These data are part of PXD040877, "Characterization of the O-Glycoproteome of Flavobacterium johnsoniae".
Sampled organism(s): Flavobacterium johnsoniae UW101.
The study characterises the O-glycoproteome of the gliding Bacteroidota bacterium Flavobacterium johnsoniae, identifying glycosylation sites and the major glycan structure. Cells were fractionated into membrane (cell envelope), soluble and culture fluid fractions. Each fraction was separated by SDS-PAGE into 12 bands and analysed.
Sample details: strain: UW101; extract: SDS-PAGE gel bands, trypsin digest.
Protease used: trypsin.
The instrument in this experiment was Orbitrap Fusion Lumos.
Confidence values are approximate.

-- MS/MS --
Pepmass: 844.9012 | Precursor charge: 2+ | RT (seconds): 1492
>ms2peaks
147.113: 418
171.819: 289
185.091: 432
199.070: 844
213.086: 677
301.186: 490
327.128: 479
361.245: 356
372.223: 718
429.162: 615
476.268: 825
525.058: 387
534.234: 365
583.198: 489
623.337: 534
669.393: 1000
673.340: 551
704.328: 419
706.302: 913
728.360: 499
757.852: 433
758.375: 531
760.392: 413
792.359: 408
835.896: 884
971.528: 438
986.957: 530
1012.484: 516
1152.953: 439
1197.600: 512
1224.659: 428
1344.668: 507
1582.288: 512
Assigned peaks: 147.113 -> y1 +K, 361.245 -> y3 +TI, 476.268 -> y4 +D, 623.337 -> y5 +F, 760.392 -> y6 +H, 1012.484 -> y8 +DH, 1197.600 -> y10 +GK, 1344.668 -> y11 +F, 792.359 -> b7, 728.360 -> y12-NH3++, 199.070 -> b2-H2O, 327.128 -> b3-H2O, 706.302 -> b12-H2O++, 835.896 -> precursor-H2O++
First choice: DTQFGKDHHFDTIK - confident
Modifications: none; Formula: C75H109N21O24; Monoisotopic mass: 1687.7954 Da; Matched intensity: 45%; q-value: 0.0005; Measured neutral mass: 1687.788 Da